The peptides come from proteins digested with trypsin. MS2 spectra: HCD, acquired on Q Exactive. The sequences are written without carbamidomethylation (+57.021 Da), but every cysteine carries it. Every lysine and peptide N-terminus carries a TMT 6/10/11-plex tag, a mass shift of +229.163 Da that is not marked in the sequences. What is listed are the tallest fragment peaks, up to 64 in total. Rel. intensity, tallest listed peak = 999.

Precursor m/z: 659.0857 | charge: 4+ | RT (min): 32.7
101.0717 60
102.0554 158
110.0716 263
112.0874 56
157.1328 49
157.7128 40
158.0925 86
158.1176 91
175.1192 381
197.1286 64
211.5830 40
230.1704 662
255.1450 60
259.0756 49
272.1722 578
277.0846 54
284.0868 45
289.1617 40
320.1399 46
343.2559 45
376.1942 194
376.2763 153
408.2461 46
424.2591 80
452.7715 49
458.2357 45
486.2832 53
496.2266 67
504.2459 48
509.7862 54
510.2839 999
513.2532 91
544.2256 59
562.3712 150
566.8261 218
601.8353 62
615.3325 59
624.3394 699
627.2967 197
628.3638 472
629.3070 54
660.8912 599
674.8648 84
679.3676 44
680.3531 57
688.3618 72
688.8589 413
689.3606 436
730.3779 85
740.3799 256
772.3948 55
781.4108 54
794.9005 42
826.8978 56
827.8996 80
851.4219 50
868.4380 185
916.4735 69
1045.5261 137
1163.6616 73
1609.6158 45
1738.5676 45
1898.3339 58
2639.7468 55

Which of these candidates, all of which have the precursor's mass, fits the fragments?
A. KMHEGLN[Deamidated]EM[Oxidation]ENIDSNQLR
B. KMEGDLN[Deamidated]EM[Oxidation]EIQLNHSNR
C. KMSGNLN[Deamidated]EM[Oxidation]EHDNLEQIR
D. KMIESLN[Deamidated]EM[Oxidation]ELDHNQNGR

The answer is KMEGDLN[Deamidated]EM[Oxidation]EIQLNHSNR, option B.

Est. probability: 0.99
Fragment assignments: 175.12 is y1, 289.16 is y2, 376.19 is y3, 513.25 is y4, 627.30 is y5, 740.38 is y6, 868.44 is y7, 629.31 is y10++, 424.26 is b3++, 452.77 is b4++, 510.28 is b5++, 566.83 is b6++, 624.34 is b7++, 688.86 is b8++, 826.90 is b10++, 158.09 is y1-NH3, 496.23 is y4-NH3, 615.33 is b7-H2O++, 680.35 is b8-NH3++, 259.08 is EM[Oxidation]-H2O internal, 277.08 is EM[Oxidation] internal, 101.07 is imm Q, 102.06 is imm E, 110.07 is imm H, 112.09 is imm R-NH3, 230.17 is cleaved tag, 689.36 is b8++ 13C